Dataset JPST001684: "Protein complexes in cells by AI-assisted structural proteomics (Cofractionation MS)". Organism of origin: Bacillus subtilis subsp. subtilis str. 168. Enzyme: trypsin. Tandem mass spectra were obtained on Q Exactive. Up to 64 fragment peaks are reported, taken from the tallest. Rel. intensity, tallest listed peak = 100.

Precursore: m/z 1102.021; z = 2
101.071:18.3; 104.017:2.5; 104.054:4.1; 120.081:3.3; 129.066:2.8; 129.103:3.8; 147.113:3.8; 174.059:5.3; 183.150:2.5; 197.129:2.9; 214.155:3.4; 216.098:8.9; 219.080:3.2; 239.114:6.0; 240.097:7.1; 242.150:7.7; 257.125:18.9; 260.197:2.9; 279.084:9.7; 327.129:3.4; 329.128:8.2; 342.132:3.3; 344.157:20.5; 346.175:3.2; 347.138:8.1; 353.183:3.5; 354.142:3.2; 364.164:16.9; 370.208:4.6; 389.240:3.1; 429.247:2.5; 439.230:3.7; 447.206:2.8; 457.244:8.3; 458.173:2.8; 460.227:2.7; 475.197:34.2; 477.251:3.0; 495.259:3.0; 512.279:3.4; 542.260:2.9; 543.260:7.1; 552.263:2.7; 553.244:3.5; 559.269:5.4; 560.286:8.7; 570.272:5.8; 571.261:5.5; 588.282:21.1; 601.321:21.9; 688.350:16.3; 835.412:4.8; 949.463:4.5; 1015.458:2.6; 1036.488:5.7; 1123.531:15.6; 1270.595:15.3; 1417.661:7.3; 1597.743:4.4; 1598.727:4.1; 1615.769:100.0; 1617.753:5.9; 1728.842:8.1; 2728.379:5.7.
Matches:
1. MSQQLPTFFSSNFSPDELK, 99%
PTMs: none
Bond coverage: 15 of 18
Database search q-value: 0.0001
Taxon: Bacillus subtilis
Precursor neutral mass: 2202.027 Da
Order taken from the database: M1-S2, P6-T7, P15-D16
Peaks accounted for: y1 147.113, y2 260.197, y3 389.240, y5 601.321, y6 688.350, y7 835.412, y8 949.463, y9 1036.488, y10 1123.531, y11 1270.595, y12 1417.661, y14 1615.769, y15 1728.842, b2 219.080, b3 347.138, b4 475.197, b5 588.282, y1-H2O 129.103, y14-H2O 1597.743, y14-NH3 1598.727, b3-H2O 329.128, b4-NH3 458.173, b5-H2O 570.272, b5-NH3 571.261, a4 447.206, a5 560.286, internal-QL-CO 214.155, internal-SQ 216.098, internal-QL 242.150, internal-QQ 257.125, internal-PDE 342.132, internal-SQQ 344.157, internal-PTF 346.175, internal-QQL 370.208, internal-SQQL 457.244, Imm-Q 101.071, Imm-M 104.054, Imm-F 120.081